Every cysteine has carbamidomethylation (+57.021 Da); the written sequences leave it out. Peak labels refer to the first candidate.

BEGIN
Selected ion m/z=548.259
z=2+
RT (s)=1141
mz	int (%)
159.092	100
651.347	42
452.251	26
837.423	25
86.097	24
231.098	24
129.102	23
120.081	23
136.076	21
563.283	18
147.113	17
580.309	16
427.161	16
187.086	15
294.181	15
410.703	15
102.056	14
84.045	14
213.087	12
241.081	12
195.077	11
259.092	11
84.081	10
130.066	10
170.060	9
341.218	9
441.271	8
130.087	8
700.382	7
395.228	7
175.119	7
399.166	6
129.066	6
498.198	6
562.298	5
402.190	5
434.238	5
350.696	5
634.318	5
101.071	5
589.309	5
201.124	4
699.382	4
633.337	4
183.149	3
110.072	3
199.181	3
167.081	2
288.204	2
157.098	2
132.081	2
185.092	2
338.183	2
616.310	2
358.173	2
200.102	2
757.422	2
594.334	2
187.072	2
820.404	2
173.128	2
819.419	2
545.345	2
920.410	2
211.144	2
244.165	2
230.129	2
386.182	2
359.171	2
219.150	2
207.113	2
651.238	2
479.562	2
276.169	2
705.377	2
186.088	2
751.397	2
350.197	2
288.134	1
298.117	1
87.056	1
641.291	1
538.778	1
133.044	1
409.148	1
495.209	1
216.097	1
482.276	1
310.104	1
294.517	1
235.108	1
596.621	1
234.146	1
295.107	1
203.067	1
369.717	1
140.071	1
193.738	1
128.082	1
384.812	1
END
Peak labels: 84.045 -> imm(E-H2O), 84.081 -> imm(K-NH3), 101.071 -> imm(Q), 102.056 -> a1, 120.081 -> imm(F), 129.102 -> y1-H2O, 130.087 -> y1-NH3, 147.113 -> y1, 159.092 -> imm(W), 186.088 -> int. QG, 200.102 -> int. AQ, 231.098 -> a2, 241.081 -> b2-H2O, 259.092 -> b2, 276.169 -> y2-H2O, 294.181 -> y2, 358.173 -> int. AQGT, 386.182 -> int. WAQ, 395.228 -> y3, 410.703 -> y7-NH3^2+, 427.161 -> b3-H2O, 434.238 -> y4-H2O, 452.251 -> y4, 498.198 -> b4-H2O, 562.298 -> y5-H2O, 563.283 -> y5-NH3, 580.309 -> y5, 633.337 -> y6-H2O, 634.318 -> y6-NH3, 651.347 -> y6, 819.419 -> y7-H2O, 820.404 -> y7-NH3, 837.423 -> y7
Interpretation: EEWAQGTFK
Probability: 99%
Molecular formula: C50H70N12O16
Monoisotopic mass: 1094.5033 Da
Cleavages seen: 7 of 8
Protein: Argininosuccinate lyase (ASL, P04424)
Protein positions: 72-80
Neutral mass: 1094.503 Da
Stretches of unproven order: none

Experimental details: The sample originates from Homo sapiens. Sample conditions: run type: fraction series; strain: Hep3B; material: cells; health: hepatocellular carcinoma; method: Q Exactive, data-dependent LC-MS/MS; fraction: fraction 22. Note that fragmentation was by HCD.